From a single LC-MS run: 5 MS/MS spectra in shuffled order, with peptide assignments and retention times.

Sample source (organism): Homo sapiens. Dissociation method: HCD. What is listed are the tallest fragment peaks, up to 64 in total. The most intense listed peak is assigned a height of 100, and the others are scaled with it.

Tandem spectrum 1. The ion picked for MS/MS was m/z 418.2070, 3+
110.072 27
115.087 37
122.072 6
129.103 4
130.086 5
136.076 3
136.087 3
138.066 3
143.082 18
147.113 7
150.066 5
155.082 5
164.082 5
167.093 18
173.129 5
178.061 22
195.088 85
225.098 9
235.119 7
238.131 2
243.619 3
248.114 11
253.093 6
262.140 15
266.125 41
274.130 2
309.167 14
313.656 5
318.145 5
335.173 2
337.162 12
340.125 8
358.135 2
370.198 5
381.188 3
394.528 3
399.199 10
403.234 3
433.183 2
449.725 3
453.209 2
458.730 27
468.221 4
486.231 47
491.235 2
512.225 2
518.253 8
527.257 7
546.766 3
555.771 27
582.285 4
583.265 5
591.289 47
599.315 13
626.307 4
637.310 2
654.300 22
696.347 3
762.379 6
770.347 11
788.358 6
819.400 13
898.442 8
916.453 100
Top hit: AAGHPGYISHDK
Confidence in the match: near certain, 99%
Assigned peaks: imm H = 110.072 | a2 = 115.087 | y1-18 = 129.103 | y1-17 = 130.086 | imm Y = 136.076 | b2 = 143.082 | y1 = 147.113 | int PG = 155.082 | int GH-28 = 167.093 | int GH = 195.088 | int SH = 225.098 | int HP = 235.119 | y4^2 = 243.619 | int HD = 253.093 | y2 = 262.140 | int AGH = 266.125 | a4 = 309.167 | int PGY = 318.145 | b4 = 337.162 | int SHD = 340.125 | y3-18 = 381.188 | y11^3 = 394.528 | y3 = 399.199 | y8-18^2 = 449.725 | int ISHD = 453.209 | y8^2 = 458.730 | y4-18 = 468.221 | y4 = 486.231 | b6 = 491.235 | y9-18^2 = 518.253 | y9^2 = 527.257 | y10-18^2 = 546.766 | y10^2 = 555.771 | y5-17 = 582.285 | y11^2 = 591.289 | y5 = 599.315 | a7 = 626.307 | b7 = 654.300 | y6 = 762.379 | y7 = 819.400 | y8-18 = 898.442 | y8 = 916.453
Recorded at 24.5 min

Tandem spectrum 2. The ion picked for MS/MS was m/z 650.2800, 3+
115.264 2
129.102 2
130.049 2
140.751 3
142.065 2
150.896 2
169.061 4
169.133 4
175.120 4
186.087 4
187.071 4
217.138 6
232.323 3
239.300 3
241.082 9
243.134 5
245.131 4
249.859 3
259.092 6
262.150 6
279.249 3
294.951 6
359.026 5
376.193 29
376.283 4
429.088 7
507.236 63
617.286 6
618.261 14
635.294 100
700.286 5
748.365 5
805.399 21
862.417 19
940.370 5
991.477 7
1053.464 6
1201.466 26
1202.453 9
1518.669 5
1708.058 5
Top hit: GQGEQAEEEEGGIQMNSR
Confidence in the match: near certain, 99%
Assigned peaks: b2-17 = 169.061 | y1 = 175.120 | b2 = 186.087 | int GE = 187.071 | int EE-18 = 241.082 | int EE = 259.092 | y2 = 262.150 | y3 = 376.193 | y4 = 507.236 | y5-18 = 617.286 | y5-17 = 618.261 | y5 = 635.294 | b7 = 700.286 | y6 = 748.365 | y7 = 805.399 | y8 = 862.417 | b9-18 = 940.370 | y9 = 991.477 | b12 = 1201.466
Recorded at 29.4 min

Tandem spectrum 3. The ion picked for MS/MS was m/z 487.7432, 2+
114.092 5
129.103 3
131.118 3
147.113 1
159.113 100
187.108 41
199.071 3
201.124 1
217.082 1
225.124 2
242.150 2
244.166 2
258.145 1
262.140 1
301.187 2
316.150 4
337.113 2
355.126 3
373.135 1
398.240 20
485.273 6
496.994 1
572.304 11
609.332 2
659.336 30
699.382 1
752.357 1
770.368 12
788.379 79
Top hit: SVESSSPGPK
Confidence in the match: near certain, 99%
Assigned peaks: y1-18 = 129.103 | y1 = 147.113 | a2 = 159.113 | b2 = 187.108 | int ES-18 = 199.071 | int ES = 217.082 | y2 = 244.166 | y3 = 301.187 | b3 = 316.150 | y4 = 398.240 | y5 = 485.273 | y6 = 572.304 | y7 = 659.336 | y8-18 = 770.368 | y8 = 788.379
Recorded at 20.2 min

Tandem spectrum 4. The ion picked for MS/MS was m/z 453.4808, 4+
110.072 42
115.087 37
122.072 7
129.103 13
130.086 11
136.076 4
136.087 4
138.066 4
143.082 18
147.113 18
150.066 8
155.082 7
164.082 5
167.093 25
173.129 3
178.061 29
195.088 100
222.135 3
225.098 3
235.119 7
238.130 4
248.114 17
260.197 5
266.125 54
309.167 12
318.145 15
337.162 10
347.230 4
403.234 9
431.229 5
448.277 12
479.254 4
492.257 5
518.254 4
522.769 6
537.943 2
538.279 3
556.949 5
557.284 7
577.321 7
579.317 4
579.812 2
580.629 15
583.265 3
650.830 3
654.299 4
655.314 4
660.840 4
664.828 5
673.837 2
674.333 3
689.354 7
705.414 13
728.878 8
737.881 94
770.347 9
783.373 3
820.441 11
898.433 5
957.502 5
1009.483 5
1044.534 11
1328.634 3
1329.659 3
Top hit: AAGHPGYISHDKETSIK
Confidence in the match: near certain, 99%
Assigned peaks: imm H = 110.072 | a2 = 115.087 | y1-18 = 129.103 | y1-17 = 130.086 | imm Y = 136.076 | b2 = 143.082 | y1 = 147.113 | int PG = 155.082 | int GH-28 = 167.093 | int GH = 195.088 | int SH = 225.098 | int HP = 235.119 | y2 = 260.197 | int AGH = 266.125 | a4 = 309.167 | int PGY = 318.145 | b4 = 337.162 | y3 = 347.230 | int PGYI = 431.229 | y4 = 448.277 | y8^2 = 479.254 | y13^3 = 492.257 | y9^2 = 522.769 | y14^3 = 537.943 | y14^3 13C = 538.279 | y15^3 = 556.949 | y15^3 13C = 557.284 | y5 = 577.321 | y10^2 = 579.317 | y16^3 = 580.629 | b7 = 654.299 | y11^2 = 660.840 | y12^2 = 689.354 | y6 = 705.414 | y13-18^2 = 728.878 | y13^2 = 737.881 | y7 = 820.441 | y8 = 957.502 | y9 = 1044.534
Recorded at 27.7 min

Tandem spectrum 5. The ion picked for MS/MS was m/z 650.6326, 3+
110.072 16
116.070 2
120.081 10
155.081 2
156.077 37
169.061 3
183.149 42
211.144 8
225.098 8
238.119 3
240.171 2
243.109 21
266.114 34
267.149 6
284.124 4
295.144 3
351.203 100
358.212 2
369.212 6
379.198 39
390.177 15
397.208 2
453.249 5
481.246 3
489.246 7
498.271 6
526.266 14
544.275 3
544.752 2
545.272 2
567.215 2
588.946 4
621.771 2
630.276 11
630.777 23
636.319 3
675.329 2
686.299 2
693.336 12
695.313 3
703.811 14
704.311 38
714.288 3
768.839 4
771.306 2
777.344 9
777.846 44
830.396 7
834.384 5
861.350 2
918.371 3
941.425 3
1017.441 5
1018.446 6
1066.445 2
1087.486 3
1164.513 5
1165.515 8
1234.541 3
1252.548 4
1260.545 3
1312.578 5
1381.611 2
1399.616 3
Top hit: EGPIFFGDEQHGFVFSH
Confidence in the match: near certain, 99%
Assigned peaks: imm H = 110.072 | imm F = 120.081 | int GP = 155.081 | y1 = 156.077 | b2-18 = 169.061 | int PI-28 = 183.149 | int PI = 211.144 | y2-18 = 225.098 | y2 = 243.109 | b3-18 = 266.114 | int FF-28 = 267.149 | b3 = 284.124 | int FF = 295.144 | int PIF = 358.212 | a4 = 369.212 | b4-18 = 379.198 | y3 = 390.177 | b4 = 397.208 | int FVFS = 481.246 | y4 = 489.246 | b5-18 = 526.266 | b5 = 544.275 | y11^2 = 630.276 | y5 = 636.319 | y6-18 = 675.329 | y6 = 693.336 | y12^2 = 703.811 | y13^2 = 777.344 | y7 = 830.396 | y8-17 = 941.425 | y9 = 1087.486
Recorded at 53.2 min